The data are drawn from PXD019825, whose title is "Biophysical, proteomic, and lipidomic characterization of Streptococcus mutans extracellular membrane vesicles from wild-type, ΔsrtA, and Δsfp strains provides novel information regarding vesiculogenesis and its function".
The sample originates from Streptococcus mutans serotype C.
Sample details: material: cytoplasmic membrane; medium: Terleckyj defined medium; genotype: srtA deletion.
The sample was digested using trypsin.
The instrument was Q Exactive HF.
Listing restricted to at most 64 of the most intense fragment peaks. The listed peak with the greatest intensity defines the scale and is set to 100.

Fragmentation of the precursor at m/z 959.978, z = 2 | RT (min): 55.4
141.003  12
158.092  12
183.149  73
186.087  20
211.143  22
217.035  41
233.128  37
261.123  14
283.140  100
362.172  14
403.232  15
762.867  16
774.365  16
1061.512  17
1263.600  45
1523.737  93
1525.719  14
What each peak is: 403.232: y4, 774.365: y7 +QQD, 1061.512: y10 +SSL, 1263.600: y12 +TT, 1523.737: y14 +PY, 186.087: b2 +NA, 283.140: b3 +P, 158.092: a2, 183.149: int(PL-CO), 211.143: int(PL), 233.128: int(PY-CO), 261.123: int(PY), 362.172: int(PYT)
Shortlist:
1. NAPLPYTTSSLQQDAANK (highly likely)
PTMs: none
Molecular formula: C82H131N23O30
Theoretical neutral mass: 1917.9432 Da
Matched intensity: 85%
Protein: DNA topoisomerase 1 (topA, A0AAX1K4Q7)
Position in protein: 267-284
Organism: Streptococcus mutans
Precursor neutral mass: 1917.941 Da
Order not fixed by the main ion series: N1-A2, P5-Y6, S9-L11, Q12-D14, A15-K18